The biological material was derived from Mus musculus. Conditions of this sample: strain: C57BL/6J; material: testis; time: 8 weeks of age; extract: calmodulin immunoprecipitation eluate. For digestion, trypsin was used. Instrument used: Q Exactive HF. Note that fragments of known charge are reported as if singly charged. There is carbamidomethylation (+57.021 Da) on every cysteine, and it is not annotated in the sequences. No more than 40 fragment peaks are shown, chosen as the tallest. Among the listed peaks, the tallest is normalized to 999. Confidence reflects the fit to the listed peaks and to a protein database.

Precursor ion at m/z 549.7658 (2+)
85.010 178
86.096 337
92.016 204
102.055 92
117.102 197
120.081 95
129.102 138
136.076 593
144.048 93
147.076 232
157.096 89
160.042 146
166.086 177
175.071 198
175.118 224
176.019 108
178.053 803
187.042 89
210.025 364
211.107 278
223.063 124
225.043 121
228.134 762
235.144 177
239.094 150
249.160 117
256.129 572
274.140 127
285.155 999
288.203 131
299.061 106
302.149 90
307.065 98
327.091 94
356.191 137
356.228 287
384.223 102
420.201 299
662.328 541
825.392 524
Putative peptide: SSVYLEMNR (firm)
PTMs: none
Elemental formula: C46H75N13O16S
Protein match: Immunoglobulin heavy variable 13-2 (Ighv13-2, A0A0A6YWN3)
Location: 98-106
Species: Mus musculus
Annotated peaks: {"y(1)+": 175.118, "y(3)+": 420.201, "y(5)+": 662.328, "y(6)+": 825.392, "b(2)+": 175.071, "b(3)+": 274.140, "b(3)-H2O+": 256.129, "a(2)+": 147.076, "imm L/I": 86.096, "imm E": 102.055, "imm Y": 136.076}